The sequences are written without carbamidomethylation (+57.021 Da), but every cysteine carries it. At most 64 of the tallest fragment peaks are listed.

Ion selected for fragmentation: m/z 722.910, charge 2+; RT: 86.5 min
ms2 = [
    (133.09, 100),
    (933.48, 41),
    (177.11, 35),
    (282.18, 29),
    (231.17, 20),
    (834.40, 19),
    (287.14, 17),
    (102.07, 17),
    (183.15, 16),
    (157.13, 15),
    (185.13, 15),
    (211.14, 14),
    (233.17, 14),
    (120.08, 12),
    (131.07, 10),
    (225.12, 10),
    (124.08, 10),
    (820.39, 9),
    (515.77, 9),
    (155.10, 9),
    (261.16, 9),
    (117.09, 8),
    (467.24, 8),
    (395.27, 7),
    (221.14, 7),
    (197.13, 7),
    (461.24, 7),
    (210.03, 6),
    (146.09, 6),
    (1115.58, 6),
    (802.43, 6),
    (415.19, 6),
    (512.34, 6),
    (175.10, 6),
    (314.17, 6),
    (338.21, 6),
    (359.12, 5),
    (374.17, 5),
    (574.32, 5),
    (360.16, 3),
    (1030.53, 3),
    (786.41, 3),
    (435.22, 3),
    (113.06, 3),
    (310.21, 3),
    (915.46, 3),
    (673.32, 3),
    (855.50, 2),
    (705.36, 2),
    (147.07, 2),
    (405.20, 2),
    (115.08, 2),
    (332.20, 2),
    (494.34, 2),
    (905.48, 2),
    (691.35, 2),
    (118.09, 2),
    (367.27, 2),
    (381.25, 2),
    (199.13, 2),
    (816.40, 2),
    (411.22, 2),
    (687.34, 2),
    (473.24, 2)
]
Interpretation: FLAELMEVPIAIV
Match confidence: near certain
Mods: none
Elemental formula: C69H113N13O18S
Measured neutral mass: 1443.805 Da
Order not shown by the fragments: F1-L2, I10-A11
Fragment annotation:
b(8) 933.48
internal-PIA 282.18
y(2) 231.17
b(7) 834.40
a(2) 233.17
F immonium 120.08
b(2) 261.16
internal-PIAI 395.27
b(4) 461.24
y(5) 512.34
internal-LAE 314.17
internal-ELM 374.17
b(5) 574.32
internal-MEV 360.16
b(9) 1030.53
internal-VPI 310.21
b(8)-H2O 915.46
b(6) 705.36
b(3) 332.20
a(8) 905.48
y(1) 118.09
internal-VPIA 381.25
b(7)-H2O 816.40
internal-LMEV 473.24

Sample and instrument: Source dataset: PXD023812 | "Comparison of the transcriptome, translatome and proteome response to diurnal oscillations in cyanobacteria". Sample: Synechocystis sp. PCC 6803 substr. GT-I. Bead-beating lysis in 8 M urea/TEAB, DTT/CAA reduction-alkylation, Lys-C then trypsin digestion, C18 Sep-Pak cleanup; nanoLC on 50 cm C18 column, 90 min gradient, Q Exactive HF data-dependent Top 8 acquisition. Recorded for this sample: strain: PCC 6803 substrain GT-I; material: cells; medium: BG-11; setting: turbidostat photobioreactor, artificial day-night light regime, 7% CO2. Digestion of the proteins employed trypsin. The measurements used Q Exactive HF as the mass spectrometer and HCD for fragmentation.